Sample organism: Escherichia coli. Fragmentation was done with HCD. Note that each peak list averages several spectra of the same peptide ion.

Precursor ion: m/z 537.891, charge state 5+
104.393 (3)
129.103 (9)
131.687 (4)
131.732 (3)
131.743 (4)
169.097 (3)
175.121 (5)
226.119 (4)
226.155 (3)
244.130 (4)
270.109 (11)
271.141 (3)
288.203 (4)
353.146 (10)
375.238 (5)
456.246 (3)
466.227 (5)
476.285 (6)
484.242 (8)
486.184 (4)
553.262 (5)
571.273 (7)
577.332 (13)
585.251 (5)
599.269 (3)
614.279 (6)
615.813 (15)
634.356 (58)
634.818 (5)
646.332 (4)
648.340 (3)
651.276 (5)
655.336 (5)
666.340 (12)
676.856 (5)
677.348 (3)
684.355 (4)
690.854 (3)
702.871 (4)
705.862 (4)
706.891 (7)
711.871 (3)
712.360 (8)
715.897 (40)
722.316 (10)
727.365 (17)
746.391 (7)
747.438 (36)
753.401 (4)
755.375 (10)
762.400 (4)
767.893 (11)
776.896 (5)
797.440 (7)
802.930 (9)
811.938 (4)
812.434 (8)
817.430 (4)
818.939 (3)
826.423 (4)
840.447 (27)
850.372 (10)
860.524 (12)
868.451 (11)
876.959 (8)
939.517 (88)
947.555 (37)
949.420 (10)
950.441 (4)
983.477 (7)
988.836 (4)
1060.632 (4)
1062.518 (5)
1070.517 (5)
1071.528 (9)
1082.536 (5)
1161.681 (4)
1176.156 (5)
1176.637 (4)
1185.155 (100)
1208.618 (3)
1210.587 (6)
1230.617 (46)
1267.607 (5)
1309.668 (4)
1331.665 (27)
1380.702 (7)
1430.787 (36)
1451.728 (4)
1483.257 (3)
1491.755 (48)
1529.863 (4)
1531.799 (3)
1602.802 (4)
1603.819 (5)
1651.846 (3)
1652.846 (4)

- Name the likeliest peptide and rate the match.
  C[Carbamidomethyl]RKPSDADILVPGDTISLIGTTSLR
Chance of being right: 0.99
Lower-ranked matches: none in contention

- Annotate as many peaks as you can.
  * 175.121 = y1
* 270.109 = internal PGD
* 288.203 = y2
* 375.238 = y3
* 476.285 = y4
* 484.242 = internal PGDTI
* 486.184 = internal PSDAD
* 571.273 = internal PGDTIS
* 577.332 = y5
* 599.269 = internal PSDADI
* 634.356 = y6
* 676.856 = b12++
* 677.348 = b12++ 13C
* 706.891 = y14-H2O++
* 715.897 = y14++
* 747.438 = y7
* 860.524 = y8
* 947.555 = y9
* 1060.632 = y10
* 1161.681 = y11
* 1176.156 = y23-H2O++
* 1176.637 = y23-NH3++
* 1185.155 = y23++
* 1430.787 = y14
* 1529.863 = y15

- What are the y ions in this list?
  y1, y2, y3, y4, y5, y6, y7, y8, y9, y10, y11, y14, y15 and y23.